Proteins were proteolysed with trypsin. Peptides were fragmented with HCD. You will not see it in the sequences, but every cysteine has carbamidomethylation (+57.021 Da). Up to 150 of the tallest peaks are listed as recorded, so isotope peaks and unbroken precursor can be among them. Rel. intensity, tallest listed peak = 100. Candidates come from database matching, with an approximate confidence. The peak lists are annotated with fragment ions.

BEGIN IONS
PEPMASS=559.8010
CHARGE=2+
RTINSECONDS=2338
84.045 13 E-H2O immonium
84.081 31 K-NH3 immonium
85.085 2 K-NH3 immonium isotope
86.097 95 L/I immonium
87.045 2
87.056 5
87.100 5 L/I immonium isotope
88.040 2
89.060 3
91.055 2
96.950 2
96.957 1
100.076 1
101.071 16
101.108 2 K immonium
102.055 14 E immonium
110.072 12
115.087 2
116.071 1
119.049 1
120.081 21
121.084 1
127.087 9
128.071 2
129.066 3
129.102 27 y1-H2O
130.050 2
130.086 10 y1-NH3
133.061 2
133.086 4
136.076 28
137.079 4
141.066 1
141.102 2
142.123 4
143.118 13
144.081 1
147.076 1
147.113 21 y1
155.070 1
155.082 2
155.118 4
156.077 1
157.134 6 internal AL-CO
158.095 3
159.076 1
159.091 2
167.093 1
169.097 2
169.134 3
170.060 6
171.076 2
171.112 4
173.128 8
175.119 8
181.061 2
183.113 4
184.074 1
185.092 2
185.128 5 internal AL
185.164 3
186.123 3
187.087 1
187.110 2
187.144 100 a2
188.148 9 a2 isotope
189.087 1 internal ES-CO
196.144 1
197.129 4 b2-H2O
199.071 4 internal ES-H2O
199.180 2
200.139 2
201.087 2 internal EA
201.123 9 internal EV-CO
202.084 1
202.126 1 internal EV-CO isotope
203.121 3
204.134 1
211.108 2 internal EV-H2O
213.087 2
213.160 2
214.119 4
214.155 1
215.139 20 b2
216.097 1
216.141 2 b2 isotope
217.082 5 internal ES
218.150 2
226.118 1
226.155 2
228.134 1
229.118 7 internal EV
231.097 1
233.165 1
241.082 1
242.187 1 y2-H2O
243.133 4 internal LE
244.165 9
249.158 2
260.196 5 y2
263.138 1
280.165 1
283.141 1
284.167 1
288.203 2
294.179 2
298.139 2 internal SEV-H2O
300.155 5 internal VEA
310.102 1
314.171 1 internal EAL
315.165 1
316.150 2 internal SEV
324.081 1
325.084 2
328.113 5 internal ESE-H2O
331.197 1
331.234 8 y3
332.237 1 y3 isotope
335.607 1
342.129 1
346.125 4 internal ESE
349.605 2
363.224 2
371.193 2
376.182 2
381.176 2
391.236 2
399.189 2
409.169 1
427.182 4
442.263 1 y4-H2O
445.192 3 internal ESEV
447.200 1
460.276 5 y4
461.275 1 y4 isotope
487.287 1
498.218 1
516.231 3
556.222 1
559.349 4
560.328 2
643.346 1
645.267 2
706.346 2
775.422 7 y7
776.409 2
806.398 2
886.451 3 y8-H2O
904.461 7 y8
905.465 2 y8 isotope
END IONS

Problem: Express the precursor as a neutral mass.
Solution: Take the m/z, subtract 1.00728, multiply what remains by 2, and you get 1117.587 Da.

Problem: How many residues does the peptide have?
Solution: 10 amino acid residues.

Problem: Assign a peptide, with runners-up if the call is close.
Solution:
* TLESEVEALK - 99%

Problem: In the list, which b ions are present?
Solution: b2.

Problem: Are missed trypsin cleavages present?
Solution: Missed cleavages: none.

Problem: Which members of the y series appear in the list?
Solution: y1, y2, y3, y4, y7 and y8.

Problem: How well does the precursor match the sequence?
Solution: Calculated m/z: 559.8006; error: +0.7 ppm.